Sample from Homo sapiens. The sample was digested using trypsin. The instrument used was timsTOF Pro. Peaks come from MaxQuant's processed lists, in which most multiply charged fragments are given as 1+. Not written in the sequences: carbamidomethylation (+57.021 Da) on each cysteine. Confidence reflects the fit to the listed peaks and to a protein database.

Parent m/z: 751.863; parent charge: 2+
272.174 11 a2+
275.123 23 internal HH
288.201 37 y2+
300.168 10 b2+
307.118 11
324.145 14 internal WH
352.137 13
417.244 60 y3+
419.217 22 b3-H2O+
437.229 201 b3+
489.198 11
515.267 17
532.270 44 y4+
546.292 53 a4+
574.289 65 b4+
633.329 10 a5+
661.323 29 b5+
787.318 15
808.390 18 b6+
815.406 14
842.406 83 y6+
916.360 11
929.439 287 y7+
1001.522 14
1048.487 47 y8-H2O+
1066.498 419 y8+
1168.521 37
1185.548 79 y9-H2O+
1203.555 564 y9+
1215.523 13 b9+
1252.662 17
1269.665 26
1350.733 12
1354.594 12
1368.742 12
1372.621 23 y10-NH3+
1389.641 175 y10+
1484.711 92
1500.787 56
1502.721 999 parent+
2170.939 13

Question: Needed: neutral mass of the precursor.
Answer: From (m/z − 1.00728) × 2 we get 1501.711 Da.

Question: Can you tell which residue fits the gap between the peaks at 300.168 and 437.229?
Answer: That is a gap of 137.061, so it matches histidine (H) (residue mass 137.059).

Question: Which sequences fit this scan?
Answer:
#1 IWHHSFYN(deam)ELR (confidence 0.99)

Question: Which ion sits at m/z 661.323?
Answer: It is b5+ at m/z 661.323: the first 5 residues (IWHHS), charge 1+.

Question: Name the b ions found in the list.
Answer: b2, b3, b4, b5, b6 and b9.

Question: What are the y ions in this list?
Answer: y2, y3, y4, y6, y7, y8, y9 and y10.